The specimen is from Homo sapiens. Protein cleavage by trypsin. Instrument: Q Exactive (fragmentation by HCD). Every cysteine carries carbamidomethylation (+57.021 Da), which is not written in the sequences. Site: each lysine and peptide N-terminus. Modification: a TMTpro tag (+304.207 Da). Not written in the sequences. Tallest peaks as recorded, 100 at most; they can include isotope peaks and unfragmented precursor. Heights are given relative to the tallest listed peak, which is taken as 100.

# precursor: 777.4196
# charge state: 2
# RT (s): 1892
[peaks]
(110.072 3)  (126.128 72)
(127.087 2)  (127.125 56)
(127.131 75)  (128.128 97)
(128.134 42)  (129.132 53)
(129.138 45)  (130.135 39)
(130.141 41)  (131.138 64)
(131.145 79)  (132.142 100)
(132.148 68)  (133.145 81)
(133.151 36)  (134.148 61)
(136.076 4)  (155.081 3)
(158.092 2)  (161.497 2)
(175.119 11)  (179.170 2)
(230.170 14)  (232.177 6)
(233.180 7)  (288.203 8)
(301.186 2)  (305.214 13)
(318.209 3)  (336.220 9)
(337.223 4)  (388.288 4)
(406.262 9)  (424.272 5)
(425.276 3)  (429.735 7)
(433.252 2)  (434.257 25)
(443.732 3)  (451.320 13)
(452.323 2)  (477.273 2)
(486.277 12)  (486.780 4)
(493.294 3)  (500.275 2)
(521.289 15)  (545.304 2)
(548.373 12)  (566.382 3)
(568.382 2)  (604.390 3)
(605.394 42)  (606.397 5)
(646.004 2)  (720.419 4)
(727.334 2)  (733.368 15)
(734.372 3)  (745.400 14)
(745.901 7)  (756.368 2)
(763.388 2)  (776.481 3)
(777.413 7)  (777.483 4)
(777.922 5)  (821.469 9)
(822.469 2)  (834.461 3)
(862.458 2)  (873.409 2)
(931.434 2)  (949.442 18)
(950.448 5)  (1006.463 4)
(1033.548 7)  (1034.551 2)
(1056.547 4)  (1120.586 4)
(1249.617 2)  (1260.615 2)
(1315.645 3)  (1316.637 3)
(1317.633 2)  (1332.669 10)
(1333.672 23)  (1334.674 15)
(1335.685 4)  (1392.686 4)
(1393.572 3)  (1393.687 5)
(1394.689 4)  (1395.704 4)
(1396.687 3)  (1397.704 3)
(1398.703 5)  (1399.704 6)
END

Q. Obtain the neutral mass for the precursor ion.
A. It is 1552.825 Da, since (m/z − 1.00728) × 2 gives that value.

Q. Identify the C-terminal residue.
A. K, lysine.

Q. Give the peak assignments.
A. y1 +K at 451.320 | y2 +P at 548.373 | y3 +G at 605.394 | y4 +N(+0.98) at 720.419 | y5 +T at 821.469 | y7 +PD at 1033.548 | y8 +S at 1120.586 | b1 +E at 434.257 | b2 +S at 521.289 | b4 +PD at 733.368 | b6 +TN(+0.98) at 949.442 | b7 +G at 1006.463 | b6-H2O at 931.434 | a1 at 406.262 | a2 at 493.294 | p²⁺ at 777.413 | whole tag at 305.214 | reporter at 126.128 | reporter at 127.125 | reporter at 127.131 | reporter at 128.128 | reporter at 128.134 | reporter at 129.132 | reporter at 129.138 | reporter at 130.135 | reporter at 130.141 | reporter at 131.138 | reporter at 131.145 | reporter at 132.142 | reporter at 132.148 | reporter at 133.145 | reporter at 133.151 | reporter at 134.148 | y1+i at 452.323 | y3+i at 606.397 | b4+i at 734.372 | p²⁺+i at 777.922 | y5+i at 822.469 | b6+i at 950.448 | y7+i at 1034.551

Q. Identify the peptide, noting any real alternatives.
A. ESPDTN(+0.98)GPK
Assignment confidence: 99%

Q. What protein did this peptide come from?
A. A-kinase anchor protein 12 (AKAP12, Q02952), residues 1726 to 1734.

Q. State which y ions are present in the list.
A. y1, y2, y3, y4, y5, y7 and y8.